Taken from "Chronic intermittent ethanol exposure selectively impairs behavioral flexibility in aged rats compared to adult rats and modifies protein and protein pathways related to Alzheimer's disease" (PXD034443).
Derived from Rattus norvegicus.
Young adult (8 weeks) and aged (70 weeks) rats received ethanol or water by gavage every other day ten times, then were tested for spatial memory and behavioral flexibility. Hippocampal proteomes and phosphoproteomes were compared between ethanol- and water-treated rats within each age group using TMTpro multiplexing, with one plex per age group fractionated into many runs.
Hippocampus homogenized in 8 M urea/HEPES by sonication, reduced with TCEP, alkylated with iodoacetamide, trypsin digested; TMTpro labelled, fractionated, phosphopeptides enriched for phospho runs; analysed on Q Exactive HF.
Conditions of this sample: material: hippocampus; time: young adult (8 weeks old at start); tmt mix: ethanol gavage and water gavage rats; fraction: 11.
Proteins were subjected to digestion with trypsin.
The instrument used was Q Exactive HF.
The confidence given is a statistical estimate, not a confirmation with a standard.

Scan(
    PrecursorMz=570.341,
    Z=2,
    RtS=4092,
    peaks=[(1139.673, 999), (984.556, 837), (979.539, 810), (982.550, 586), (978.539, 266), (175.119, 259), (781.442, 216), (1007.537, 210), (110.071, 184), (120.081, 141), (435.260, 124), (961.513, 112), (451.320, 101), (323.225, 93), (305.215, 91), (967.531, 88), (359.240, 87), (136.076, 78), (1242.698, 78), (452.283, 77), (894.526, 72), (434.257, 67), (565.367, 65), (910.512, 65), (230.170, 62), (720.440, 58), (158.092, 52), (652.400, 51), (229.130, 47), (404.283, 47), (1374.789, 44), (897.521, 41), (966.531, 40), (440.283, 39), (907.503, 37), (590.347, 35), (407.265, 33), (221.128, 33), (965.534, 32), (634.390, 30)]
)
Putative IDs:
1) [TMTpro]-FISELAR (0.99)
PTMs: a TMTpro tag on the N-terminus; Molecular formula: C46[13C]7H87N11[15N]2O14; Share of listed intensity explained: 34%; Precursor neutral mass: 1138.667 Da; Residues whose order the peaks leave open: none
Assignments: imm F at 120.081; y1-NH3 at 158.092; y1 at 175.119; y2-NH3 at 229.130; intact tag at 305.215; y3 at 359.240; b1 at 452.283; b2 at 565.367; b3-H2O at 634.390; b3 at 652.400; b4 at 781.442; b5 at 894.526; prec at 1139.673